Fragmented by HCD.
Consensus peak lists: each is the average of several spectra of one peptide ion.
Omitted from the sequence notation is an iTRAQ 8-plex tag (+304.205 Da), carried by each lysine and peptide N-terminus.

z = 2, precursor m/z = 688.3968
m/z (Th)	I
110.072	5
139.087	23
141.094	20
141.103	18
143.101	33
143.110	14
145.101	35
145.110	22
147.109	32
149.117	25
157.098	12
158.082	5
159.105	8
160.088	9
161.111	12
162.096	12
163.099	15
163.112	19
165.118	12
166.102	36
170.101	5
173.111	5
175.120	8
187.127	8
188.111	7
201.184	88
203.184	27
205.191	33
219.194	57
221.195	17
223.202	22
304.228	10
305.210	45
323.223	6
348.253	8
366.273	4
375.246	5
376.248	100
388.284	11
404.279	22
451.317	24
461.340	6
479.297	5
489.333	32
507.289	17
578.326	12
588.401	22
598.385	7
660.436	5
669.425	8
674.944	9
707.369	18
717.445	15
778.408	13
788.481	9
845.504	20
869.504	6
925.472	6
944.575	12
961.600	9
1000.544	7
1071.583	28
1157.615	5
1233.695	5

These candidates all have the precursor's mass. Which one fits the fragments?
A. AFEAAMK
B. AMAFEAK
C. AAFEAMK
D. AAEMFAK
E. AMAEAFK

AMAEAFK, listed as E. Count of matched b and y ions: 4 for A, 7 for B, 4 for C, 6 for D and 11 for E.

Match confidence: confident
Ion assignments:
305.210 → whole tag
348.253 → a(1)
376.248 → b(1)
451.317 → y(1)
479.297 → a(2)
507.289 → b(2)
578.326 → b(3)
598.385 → y(2)
669.425 → y(3)
707.369 → b(4)
778.408 → b(5)
869.504 → y(5)
925.472 → b(6)
1000.544 → y(6)